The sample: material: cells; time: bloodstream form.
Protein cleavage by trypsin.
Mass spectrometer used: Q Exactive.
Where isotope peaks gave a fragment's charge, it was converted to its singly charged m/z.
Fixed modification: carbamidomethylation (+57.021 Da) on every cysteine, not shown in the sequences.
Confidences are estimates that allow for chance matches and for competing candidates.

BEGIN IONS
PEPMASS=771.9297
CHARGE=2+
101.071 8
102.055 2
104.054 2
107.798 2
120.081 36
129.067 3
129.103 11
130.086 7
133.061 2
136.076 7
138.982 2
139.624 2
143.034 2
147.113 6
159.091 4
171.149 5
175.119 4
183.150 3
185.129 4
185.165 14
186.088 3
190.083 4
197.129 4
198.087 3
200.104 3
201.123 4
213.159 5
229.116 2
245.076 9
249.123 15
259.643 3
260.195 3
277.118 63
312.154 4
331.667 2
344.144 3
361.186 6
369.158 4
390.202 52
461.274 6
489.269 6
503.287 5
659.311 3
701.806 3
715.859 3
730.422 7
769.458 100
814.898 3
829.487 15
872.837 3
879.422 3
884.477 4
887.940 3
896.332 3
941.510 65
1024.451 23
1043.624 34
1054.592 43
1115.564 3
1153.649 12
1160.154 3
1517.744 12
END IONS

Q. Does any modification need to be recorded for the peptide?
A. No, none to report.

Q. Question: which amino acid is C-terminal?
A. R (arginine).

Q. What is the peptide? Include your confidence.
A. {"FELVLGDPVVLGER": "high, 99%"}

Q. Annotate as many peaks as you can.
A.
102.055 → immonium E
120.081 → immonium F
175.119 → y1
185.165 → internal-LV-CO
197.129 → internal-PV
213.159 → internal-LV
249.123 → a2
277.118 → b2
312.154 → internal-DPV
361.186 → y3
390.202 → b3
461.274 → a4
489.269 → b4
769.458 → y7
884.477 → y8
941.510 → y9
1054.592 → y10
1153.649 → y11